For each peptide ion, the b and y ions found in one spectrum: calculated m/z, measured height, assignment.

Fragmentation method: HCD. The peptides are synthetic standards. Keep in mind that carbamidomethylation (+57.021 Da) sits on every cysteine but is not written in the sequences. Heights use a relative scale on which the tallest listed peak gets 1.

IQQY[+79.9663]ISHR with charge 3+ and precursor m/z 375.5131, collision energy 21
"156.59","0.020" y2++
"175.12","0.090" y1
"200.11","0.030" y3++
"242.15","0.250" b2
"256.65","0.010" y4++
"312.18","0.120" y2
"370.21","0.070" b3
"378.17","0.160" y5++
"399.21","0.490" y3
"442.19","1.000" y6++
"506.22","0.540" y7++
"512.29","0.140" y4
"613.24","0.170" b4
"726.32","0.020" b5
"755.32","0.100" y5

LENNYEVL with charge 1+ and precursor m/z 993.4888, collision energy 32
"231.17","0.141" y2
"243.13","0.768" b2
"357.18","0.515" b3
"471.22","0.667" b4
"634.28","1.000" b5
"763.33","0.313" b6
"862.39","0.101" b7

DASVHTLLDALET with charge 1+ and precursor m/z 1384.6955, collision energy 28
"373.17","0.010" b4
"510.23","0.310" b5
"611.28","0.460" b6
"724.36","0.500" b7
"837.45","0.640" b8
"875.47","0.040" y8
"952.47","0.790" b9
"1012.53","0.250" y9
"1023.51","0.950" b10
"1111.60","0.020" y10
"1136.59","0.910" b11
"1198.63","0.030" y11
"1265.64","1.000" b12
"1269.67","0.070" y12

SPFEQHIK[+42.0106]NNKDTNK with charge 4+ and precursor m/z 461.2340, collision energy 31
"147.11","0.260" y1
"185.09","0.320" b2
"261.16","0.130" y2
"303.17","0.040" y5++
"332.16","0.040" b3
"362.20","0.360" y3
"417.21","0.030" y7++
"418.56","0.100" y10+++
"455.90","0.120" b11+++
"477.23","0.470" y4
"494.24","0.030" b12+++
"502.26","0.310" y8++
"504.26","0.090" y12+++
"505.26","0.020" b8++
"553.28","1.000" y13+++
"558.80","0.300" y9++
"585.63","0.290" y14+++
"605.33","0.090" y5
"627.33","0.460" y10++
"683.35","0.220" b11++
"691.36","0.160" y11++
"719.37","0.080" y6
"755.88","0.250" y12++
"829.42","0.210" y13++
"833.41","0.150" y7
"1003.52","0.130" y8
"1116.60","0.030" y9

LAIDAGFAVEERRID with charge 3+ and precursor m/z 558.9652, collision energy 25
"185.13","0.280" b2
"298.21","0.030" b3
"413.24","0.020" b4
"494.26","0.010" y8++
"567.80","0.020" y9++
"596.31","0.170" y10++
"631.83","0.270" y11++
"689.34","0.700" y12++
"745.88","1.000" y13++
"781.40","0.370" y14++

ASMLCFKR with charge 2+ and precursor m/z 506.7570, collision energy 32
"159.08","0.160" b2
"175.12","0.250" y1
"290.12","0.130" b3
"303.21","0.070" y2
"305.66","0.090" y4++
"362.20","0.270" y5++
"403.20","0.040" b4
"427.72","0.450" y6++
"450.28","0.230" y3
"471.24","0.540" y7++
"610.31","1.000" y4
"723.40","0.870" y5
"854.44","0.420" y6
"941.47","0.110" y7

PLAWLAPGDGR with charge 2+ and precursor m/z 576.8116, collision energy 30
"175.12","0.040" y1
"211.14","0.670" b2
"232.14","0.500" y2
"282.18","0.860" b3
"347.17","0.080" y3
"404.19","0.040" y4
"436.22","0.010" y8++
"468.26","0.390" b4
"501.24","0.850" y5
"572.28","1.000" y6
"581.34","0.200" b5
"652.38","0.160" b6
"685.36","0.840" y7
"871.44","0.650" y8
"942.48","0.950" y9
"1055.56","0.160" y10

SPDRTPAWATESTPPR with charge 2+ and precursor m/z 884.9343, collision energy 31
"175.12","0.286" y1
"369.22","0.286" y3
"456.22","0.286" b4
"557.30","0.286" y5
"735.38","1.000" y13++
"792.89","0.143" y14++
"841.42","0.286" y15++
"858.43","0.143" y8
"1212.60","0.714" y11
"1313.65","0.286" y12
"1400.64","0.143" b13

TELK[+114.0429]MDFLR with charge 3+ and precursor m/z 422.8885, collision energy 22
"175.12","0.080" y1
"218.14","0.040" y3++
"231.10","0.600" b2
"275.65","0.020" y4++
"288.20","0.220" y2
"293.66","0.130" b4++
"341.17","0.060" y5++
"344.18","0.080" b3
"359.18","0.030" b5++
"416.70","0.070" b6++
"435.27","0.510" y3
"462.24","0.300" y6++
"518.78","1.000" y7++
"550.30","0.690" y4
"583.31","0.050" y8++
"586.32","0.080" b4
"681.34","0.470" y5
"832.39","0.040" b6
"923.48","0.030" y6

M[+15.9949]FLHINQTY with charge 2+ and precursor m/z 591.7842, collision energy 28
"182.08","1.000" y1
"283.13","0.840" y2
"295.11","0.140" b2
"386.69","0.170" b6++
"408.20","0.150" b3
"411.19","0.040" y3
"444.73","0.070" y7++
"450.72","0.670" b7++
"501.25","0.340" b8++
"518.27","0.030" y8++
"525.23","0.020" y4
"545.25","0.300" b4
"658.34","0.300" b5
"772.38","0.560" b6
"775.37","0.040" y6
"888.46","0.110" y7
"900.44","0.920" b7
"1001.49","0.240" b8

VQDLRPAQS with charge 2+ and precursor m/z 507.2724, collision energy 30
"106.05","0.080" y1
"228.13","0.350" b2
"234.11","0.030" y2
"343.16","0.100" b3
"402.20","0.120" y4
"454.75","0.090" b8++
"457.74","0.080" y8++
"558.30","0.090" y5
"612.35","0.150" b5
"671.38","0.260" y6
"780.44","0.070" b7
"786.41","1.000" y7
"908.49","0.050" b8
"914.47","0.170" y8

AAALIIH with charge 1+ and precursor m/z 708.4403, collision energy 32
"143.08","0.040" b2
"156.08","0.530" y1
"214.12","0.390" b3
"269.16","0.550" y2
"327.20","1.000" b4
"382.24","0.130" y3
"440.29","0.540" b5
"495.33","0.040" y4
"553.37","0.060" b6
"566.37","0.020" y5

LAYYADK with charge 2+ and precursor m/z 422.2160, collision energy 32
"147.11","0.330" y1
"185.13","0.430" b2
"262.14","0.830" y2
"333.18","1.000" y3
"348.19","0.010" b3
"496.24","0.750" y4
"659.30","0.740" y5
"730.34","0.620" y6